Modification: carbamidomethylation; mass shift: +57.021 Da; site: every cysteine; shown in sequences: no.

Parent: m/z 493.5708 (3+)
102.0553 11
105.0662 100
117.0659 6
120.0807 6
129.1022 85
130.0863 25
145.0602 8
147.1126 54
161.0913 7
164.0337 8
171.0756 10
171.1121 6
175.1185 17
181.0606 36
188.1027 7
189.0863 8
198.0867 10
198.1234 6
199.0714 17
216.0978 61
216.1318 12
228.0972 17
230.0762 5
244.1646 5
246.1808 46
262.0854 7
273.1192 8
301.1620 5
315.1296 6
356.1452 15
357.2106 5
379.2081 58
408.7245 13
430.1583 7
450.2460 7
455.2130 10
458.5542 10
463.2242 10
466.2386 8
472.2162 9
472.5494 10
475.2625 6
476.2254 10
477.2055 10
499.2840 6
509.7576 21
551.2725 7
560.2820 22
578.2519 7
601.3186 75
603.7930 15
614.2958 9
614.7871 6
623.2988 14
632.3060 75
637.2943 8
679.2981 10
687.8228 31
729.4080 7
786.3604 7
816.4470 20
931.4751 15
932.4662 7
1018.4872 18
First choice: SQGSTSDSKPEEVK, probability 99%
Modified residues: none | Formula: C59H99N17O27 | Calculated monoisotopic mass: 1477.6896 Da | Precursor mass error: +0.6 ppm | Intensity explained: 65% | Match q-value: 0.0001 | Neutral mass: 1477.691 Da | Order not fixed by the main ion series: S1-Q2, P10-E12
Annotated peaks:
ion	m/z
immonium E	102.0553
int(GS-CO)	117.0659
y1-H2O	129.1022
y1-NH3	130.0863
int(GS)	145.0602
y1	147.1126
int(ST-CO)	161.0913
int(ST-H2O)	171.0756
a2	188.1027
int(ST)	189.0863
b2-H2O	198.0867
int(SK-H2O)	198.1234
b2-NH3	199.0714
b2	216.0978
int(SK)	216.1318
y2	246.1808
b3	273.1192
y5²⁺	301.1620
int(PEE)	356.1452
y3-H2O	357.2106
y7²⁺	408.7245
int(PEEV)	455.2130
y8²⁺	466.2386
y9²⁺	509.7576
y10-H2O²⁺	551.2725
y10²⁺	560.2820
y5	601.3186
y11²⁺	603.7930
y12-H2O²⁺	623.2988
y12²⁺	632.3060
y13-NH3²⁺	687.8228
y6	729.4080
y7	816.4470
y8	931.4751
y9	1018.4872

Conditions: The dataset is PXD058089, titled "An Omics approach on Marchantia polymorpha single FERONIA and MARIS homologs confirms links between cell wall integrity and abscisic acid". Source organism: Marchantia polymorpha. Recorded for this sample: run type: fraction series; material: thallus with rhizoids; pooled conditions: Tak-1, Tak-2, Mpfer-1, Mpmri-1; extract: strong cation exchange fractionation; fraction: SCX fraction 5. Peptides were generated by digestion with trypsin. MS/MS on Q Exactive Plus, fragmentation by HCD.